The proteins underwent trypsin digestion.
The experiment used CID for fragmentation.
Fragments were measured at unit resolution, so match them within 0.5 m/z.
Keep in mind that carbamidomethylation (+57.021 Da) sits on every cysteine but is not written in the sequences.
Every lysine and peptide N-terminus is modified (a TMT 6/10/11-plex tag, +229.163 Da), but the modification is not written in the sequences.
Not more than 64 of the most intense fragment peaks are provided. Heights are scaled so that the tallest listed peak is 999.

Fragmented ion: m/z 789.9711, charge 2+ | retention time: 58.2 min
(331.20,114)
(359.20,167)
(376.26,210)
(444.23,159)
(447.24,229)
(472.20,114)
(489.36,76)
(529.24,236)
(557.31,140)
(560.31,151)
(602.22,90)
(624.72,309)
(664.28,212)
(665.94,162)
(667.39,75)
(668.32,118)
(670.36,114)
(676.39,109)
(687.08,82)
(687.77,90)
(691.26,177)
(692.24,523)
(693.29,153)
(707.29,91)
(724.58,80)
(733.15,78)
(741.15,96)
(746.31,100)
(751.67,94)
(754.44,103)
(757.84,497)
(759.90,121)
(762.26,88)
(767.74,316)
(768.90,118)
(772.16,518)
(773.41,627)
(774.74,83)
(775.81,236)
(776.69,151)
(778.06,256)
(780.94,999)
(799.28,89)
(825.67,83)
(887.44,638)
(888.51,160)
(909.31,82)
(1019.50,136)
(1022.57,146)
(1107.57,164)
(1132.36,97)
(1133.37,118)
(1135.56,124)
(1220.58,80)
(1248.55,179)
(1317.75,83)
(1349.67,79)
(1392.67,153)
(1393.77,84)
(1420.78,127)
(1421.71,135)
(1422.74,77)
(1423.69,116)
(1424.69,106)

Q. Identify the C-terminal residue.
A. A (alanine).

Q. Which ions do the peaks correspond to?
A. 331.20 is a1, 359.20 is b1, 444.23 is a2, 447.24 is y2, 472.20 is b2, 529.24 is b3, 560.31 is y3, 664.28 is a4, 691.26 is y4, 692.24 is b4, 693.29 is b4 iso1, 773.41 is y5-NH3, 780.94 is precursor-H2O++, 887.44 is y6, 1019.50 is b7, 1107.57 is y8, 1220.58 is y9

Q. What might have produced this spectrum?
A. EIGYPVMIKA
Reliability: secure, 99%

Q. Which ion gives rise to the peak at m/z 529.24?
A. The signal at m/z 529.24 corresponds to b3, namely the first 3 residues (EIG), charge 1+.